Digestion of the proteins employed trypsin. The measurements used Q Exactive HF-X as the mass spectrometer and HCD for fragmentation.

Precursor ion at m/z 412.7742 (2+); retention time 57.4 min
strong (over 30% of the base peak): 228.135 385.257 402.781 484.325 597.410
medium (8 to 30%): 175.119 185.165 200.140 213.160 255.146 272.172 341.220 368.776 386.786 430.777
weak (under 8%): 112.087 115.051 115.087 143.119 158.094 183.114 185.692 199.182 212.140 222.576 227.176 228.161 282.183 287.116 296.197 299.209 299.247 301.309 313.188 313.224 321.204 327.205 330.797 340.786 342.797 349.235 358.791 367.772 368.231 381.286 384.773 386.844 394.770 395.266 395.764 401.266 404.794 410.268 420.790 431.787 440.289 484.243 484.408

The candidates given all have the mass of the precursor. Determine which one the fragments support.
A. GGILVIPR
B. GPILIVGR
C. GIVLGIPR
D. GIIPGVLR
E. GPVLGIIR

(A)

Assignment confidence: 0.99
What each peak is: 175.119 is y1 +R | 272.172 is y2 +P | 385.257 is y3 +I | 484.325 is y4 +V | 597.410 is y5 +L | 299.209 is y5++ | 115.051 is b2 +GG | 228.135 is b3 +I | 341.220 is b4 +L | 440.289 is b5 +V | 158.094 is y1-NH3 | 255.146 is y2-NH3 | 368.231 is y3-NH3 | 200.140 is a3 | 313.224 is a4 | 185.165 is int LV-CO | 199.182 is int IL-CO | 213.160 is int LV | 227.176 is int IL | 112.087 is imm R-NH3